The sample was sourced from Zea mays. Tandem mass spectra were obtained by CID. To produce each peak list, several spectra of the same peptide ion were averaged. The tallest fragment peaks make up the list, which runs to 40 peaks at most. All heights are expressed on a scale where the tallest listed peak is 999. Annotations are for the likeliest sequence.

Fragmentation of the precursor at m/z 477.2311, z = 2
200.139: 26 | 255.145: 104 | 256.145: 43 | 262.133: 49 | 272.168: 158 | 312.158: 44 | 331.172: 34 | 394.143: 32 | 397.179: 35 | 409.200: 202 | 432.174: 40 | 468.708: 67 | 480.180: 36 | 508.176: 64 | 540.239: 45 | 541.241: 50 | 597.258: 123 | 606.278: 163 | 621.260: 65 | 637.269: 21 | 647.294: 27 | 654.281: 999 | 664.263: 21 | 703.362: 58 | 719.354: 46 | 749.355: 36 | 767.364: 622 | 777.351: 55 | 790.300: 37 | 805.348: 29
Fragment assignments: 262.133 -> y2+; 272.168 -> a2+; 409.200 -> y3+; 468.708 -> p-NH3++; 540.239 -> y4+; 597.258 -> y5+; 654.281 -> y6+; 749.355 -> y7-H2O+; 767.364 -> y7+
Peptide: WLGGMFDK
Assignment confidence: 0.99
PTMs: none; Explained intensity: 69%; Bond coverage: 6 of 7; Order not shown by the fragments: D7-K8